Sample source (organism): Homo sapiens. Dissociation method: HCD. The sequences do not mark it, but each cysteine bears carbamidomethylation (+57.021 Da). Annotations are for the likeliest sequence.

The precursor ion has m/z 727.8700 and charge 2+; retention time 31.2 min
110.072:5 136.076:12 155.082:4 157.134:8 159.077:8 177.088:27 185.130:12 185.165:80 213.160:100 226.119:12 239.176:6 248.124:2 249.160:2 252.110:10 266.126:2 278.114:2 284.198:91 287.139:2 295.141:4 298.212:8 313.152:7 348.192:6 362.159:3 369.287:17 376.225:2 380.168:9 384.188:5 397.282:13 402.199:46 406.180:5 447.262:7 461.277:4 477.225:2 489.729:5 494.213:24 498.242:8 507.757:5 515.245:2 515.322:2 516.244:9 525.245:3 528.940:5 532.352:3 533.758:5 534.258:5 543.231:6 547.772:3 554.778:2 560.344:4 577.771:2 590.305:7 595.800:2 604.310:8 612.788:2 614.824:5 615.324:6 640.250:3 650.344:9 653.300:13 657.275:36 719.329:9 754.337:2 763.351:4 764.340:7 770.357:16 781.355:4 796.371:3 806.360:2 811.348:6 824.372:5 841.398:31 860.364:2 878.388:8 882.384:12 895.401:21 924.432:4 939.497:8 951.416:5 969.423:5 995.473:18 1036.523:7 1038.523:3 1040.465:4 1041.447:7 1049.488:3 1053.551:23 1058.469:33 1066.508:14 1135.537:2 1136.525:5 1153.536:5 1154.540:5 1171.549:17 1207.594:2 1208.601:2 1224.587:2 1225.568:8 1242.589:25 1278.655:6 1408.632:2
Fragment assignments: 213.160 (b2) | 284.198 (b3) | 185.165 (a2) | 402.199 (y5) | 1058.469 (y10) | 177.088 (y2) | 1242.589 (y12) | 494.213 (int(NQHN)) | 1053.551 (b9) | 895.401 (y9) | 1171.549 (y11) | 369.287 (a4) | 397.282 (b4) | 653.300 (y7) | 136.076 (imm(Y)) | 226.119 (int(PGA)) | 185.130 (int(LA)) | 252.110 (int(HN)) | 516.244 (y6) | 380.168 (int(NQH)) | 157.134 (int(LA-CO)) | 159.077 (y2-H2O) | 298.212 (int(LAL)) | 604.310 (b11^2) | 878.388 (y9-NH3) | 939.497 (b8) | 1225.568 (y12-NH3) | 1036.523 (b9-NH3) | 313.152 (int(PGAS)) | 764.340 (y8-NH3) | 1041.447 (y10-NH3) | 1278.655 (b12) | 543.231 (int(YNQH)) | 348.192 (int(ALY)) | 384.188 (y5-H2O) | 1154.540 (y11-H2O+i) | 1153.536 (y11-H2O) | 110.072 (imm(H)) | 763.351 (y8-H2O) | 781.355 (y8) | 560.344 (b5) | 155.082 (int(PG)) | 1040.465 (y10-H2O) | 461.277 (int(LALY)) | 532.352 (a5) | 248.124 (y3) | 1224.587 (y12-H2O) | 595.800 (b11-NH3^2) | 577.771 (y11-NH3^2) | 612.788 (y12-H2O^2) | 266.126 (int(QH)) | 477.225 (int(QHNP)) | 287.139 (y4-H2O) | 278.114 (int(YN))
Likeliest peptide: VLALYNQHNPGASA 90%
PTMs: none
Calculated mass: 1453.7314 Da
Matched intensity: 72%
Bonds covered: 10 of 13
Taxon: Homo sapiens
Observed mass: 1453.725 Da
Order taken from the database: V1-L2, P10-G11, S13-A14